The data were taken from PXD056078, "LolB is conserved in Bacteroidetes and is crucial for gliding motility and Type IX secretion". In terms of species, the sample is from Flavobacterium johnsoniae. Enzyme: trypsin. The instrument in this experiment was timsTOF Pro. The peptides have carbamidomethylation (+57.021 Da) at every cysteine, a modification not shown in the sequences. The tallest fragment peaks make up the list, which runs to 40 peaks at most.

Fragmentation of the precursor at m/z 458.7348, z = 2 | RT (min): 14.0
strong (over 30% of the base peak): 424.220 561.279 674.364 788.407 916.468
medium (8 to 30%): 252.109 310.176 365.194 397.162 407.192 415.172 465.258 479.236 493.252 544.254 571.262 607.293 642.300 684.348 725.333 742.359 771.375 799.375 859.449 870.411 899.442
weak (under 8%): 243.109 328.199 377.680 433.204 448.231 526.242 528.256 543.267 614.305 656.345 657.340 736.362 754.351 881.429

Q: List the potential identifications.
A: GANIHNYK
ID confidence: secure
Alternatives: none close

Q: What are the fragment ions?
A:
* 243.11 = b3
* 252.11 = HN internal
* 310.18 = y2
* 365.19 = NIH internal
* 407.19 = y3-NH3
* 415.17 = HNY internal
* 424.22 = y3
* 465.26 = a5
* 479.24 = NIHN internal
* 493.25 = b5
* 528.26 = IHNY internal
* 543.27 = y4-H2O
* 544.25 = y4-NH3
* 561.28 = y4
* 607.29 = b6
* 657.34 = y5-NH3
* 674.36 = y5
* 771.38 = y6-NH3
* 788.41 = y6
* 859.45 = y7
* 916.47 = p